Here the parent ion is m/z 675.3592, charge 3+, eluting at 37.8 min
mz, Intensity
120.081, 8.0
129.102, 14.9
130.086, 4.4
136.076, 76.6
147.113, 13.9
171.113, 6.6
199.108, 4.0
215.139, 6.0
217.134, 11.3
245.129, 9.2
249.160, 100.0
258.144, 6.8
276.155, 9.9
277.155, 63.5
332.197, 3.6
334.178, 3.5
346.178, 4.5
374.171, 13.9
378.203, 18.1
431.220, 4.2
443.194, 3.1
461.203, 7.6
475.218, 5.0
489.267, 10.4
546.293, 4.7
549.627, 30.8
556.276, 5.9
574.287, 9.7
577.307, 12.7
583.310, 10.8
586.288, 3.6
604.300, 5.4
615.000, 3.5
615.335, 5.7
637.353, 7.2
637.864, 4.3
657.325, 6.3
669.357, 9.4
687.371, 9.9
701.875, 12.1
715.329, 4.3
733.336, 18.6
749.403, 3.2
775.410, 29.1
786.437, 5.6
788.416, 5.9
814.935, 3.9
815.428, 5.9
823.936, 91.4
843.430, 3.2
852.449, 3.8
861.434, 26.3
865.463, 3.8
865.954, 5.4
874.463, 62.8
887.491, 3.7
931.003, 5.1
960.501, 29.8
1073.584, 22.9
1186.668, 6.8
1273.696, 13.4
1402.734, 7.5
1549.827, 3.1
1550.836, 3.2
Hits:
1. YLTPFESLIVKEDNVEK [almost certain, 99%]
Modified residues: none; Formula: C93H146N20O30; Precursor mass error: +2.2 ppm; Share of listed intensity explained: 91%; Bonds covered: 15 of 16; Species: Cellulophaga lytica; Precursor neutral mass: 2023.056 Da; Specificity: one end was not made by the enzyme
Identified fragments:
120.08,immonium F
129.10,y1-H2O+
130.09,y1-NH3+
136.08,immonium Y
147.11,y1+
171.11,internal-TP-CO
199.11,internal-TP
215.14,internal-LT
217.13,internal-PF-CO
245.13,internal-PF
249.16,a2+
258.14,y2-H2O+
276.16,y2+
277.16,b2+
346.18,internal-TPF
374.17,internal-PFE
378.20,b3+
431.22,y7++
461.20,internal-PFES
475.22,internal-TPFE
489.27,y4+
549.63,y14+++
574.29,internal-PFESL
583.31,y15+++
586.29,y5-H2O+
604.30,y5+
637.35,y11++
669.36,prec-H2O+++
687.37,internal-PFESLI
701.88,y12++
715.33,y6-H2O+
733.34,y6+
775.41,y13++
814.94,y14-H2O++
815.43,y14-NH3++
823.94,y14++
861.43,y7+
865.46,y15-H2O++
865.95,b15-H2O++
874.46,y15++
931.00,y16++
960.50,y8+
1073.58,y9+
1186.67,y10+
1273.70,y11+
1402.73,y12+

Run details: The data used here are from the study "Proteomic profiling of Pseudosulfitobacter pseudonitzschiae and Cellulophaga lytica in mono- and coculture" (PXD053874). Species listed for the study: Cellulophaga lytica and Pseudosulfitobacter pseudonitzschiae. Sample conditions: material: cells from agar colonies; medium: RMAR agar (1.2% agar). Digestion: trypsin. MS instrument: Orbitrap Exploris 480 | fragmentation: HCD.